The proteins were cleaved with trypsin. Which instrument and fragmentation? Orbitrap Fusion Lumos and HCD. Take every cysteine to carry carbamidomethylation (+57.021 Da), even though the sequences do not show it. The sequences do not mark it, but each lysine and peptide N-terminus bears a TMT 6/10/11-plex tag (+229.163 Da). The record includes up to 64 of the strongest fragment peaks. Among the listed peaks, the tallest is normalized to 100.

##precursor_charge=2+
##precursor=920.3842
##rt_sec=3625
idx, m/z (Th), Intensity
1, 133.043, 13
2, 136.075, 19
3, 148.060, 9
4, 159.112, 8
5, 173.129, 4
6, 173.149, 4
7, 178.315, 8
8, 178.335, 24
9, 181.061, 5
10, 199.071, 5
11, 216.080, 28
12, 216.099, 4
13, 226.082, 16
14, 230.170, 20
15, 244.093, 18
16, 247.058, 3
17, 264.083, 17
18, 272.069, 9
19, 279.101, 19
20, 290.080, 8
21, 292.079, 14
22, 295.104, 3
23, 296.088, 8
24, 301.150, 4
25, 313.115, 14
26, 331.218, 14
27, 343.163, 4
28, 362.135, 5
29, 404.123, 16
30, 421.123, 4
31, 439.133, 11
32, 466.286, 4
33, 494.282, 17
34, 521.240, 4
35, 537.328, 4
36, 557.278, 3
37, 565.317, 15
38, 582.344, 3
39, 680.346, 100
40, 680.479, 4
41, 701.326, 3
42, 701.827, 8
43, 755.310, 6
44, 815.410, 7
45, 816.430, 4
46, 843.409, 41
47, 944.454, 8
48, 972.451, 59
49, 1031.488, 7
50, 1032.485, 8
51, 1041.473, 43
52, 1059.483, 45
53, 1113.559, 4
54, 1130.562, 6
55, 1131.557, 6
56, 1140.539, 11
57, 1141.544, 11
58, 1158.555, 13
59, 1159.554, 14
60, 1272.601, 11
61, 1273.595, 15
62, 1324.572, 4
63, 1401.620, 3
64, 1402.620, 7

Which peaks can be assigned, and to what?
y1 +E (148.060) | y2 +M (279.101) | y3 +C (439.133) | b1 +T (331.218) | b2 +Y (494.282) | b3 +A (565.317) | b4 +D (680.346) | b5 +Y (843.409) | b6 +E (972.451) | b7 +S (1059.483) | b8 +V (1158.555) | b9 +N (1272.601) | y3-18 (421.123) | b7-18 (1041.473) | b8-18 (1140.539) | a2 (466.286) | a3 (537.328) | a5 (815.410) | a6 (944.454) | a7 (1031.488) | a8 (1130.562) | internal-NE-28 (216.099) | internal-NE-18 (226.082) | internal-NE (244.093) | internal-CM-28 (264.083) | internal-EC-18 (272.069) | internal-EC (290.080) | internal-CM (292.079) | internal-SVN (301.150) | internal-VNE (343.163) | internal-NEC (404.123) | imm. C(cam) (133.043) | imm. Y (136.075) | whole tag (230.170) | a7+i (1032.485) | a8+i (1131.557) | b8-18+i (1141.544) | b8+i (1159.554) | b9+i (1273.595)

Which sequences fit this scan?
TYADYESVNECME (0.99)

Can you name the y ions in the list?
y1, y2 and y3.

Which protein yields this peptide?
Enhancer of rudimentary homolog (ERH, P84090), residues 18 to 30.

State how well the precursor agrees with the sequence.
Theoretical m/z 920.3844; mass error -0.2 ppm.